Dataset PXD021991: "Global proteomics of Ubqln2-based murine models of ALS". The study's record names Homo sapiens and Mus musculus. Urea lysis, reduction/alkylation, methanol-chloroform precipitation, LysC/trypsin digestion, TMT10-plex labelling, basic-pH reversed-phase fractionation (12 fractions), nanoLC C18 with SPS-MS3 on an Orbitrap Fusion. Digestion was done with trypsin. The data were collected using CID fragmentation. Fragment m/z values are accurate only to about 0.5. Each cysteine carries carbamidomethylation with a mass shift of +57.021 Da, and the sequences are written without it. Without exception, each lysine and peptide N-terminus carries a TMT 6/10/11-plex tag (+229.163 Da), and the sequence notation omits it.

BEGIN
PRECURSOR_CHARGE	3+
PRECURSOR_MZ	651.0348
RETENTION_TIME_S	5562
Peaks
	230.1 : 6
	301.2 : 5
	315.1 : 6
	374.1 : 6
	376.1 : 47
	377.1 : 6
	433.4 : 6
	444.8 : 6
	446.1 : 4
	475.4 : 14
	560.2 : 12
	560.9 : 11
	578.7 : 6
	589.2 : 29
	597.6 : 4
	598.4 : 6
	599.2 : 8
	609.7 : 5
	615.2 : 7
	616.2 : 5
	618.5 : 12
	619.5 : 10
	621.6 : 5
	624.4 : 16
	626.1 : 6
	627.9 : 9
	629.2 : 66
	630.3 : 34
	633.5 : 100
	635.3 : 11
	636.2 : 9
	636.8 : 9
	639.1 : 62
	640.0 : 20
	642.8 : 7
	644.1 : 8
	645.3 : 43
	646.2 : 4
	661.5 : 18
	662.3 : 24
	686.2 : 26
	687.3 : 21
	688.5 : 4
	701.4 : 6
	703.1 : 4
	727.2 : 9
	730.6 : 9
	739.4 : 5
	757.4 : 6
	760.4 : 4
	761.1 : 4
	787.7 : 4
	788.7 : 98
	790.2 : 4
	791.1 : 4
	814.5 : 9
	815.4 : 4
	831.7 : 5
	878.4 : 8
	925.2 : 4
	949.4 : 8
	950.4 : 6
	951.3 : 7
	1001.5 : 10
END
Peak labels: 376.1 y1 +K, 629.2 y4 +PGV, 686.2 y5 +G, 757.4 y6 +A, 814.5 y7 +G, 878.4 b6, 949.4 b7 +A, 633.5 b11²⁺, 662.3 b12²⁺ +G, 788.7 b15²⁺ +PGV, 560.2 b9-H2O²⁺, 624.4 b11-H2O²⁺, 475.4 y2 or b7²⁺, 645.3 p-H2O³⁺, 377.1 y1 M+1, 630.3 y4 M+1, 815.4 y7 M+1, 950.4 b7 M+1
Best hit: YSVEVAASTGAGPGVK, probability 0.99
PTMs: only the fixed ones
Molecular formula: C81[13C]8H145N19[15N]2O27
Precursor mass error: -0.1 ppm
Share of listed intensity explained: 56%
Bonds covered: 7 of 15
From protein: Roundabout homolog 1 (Robo1, O89026)
Protein's organism: Mus musculus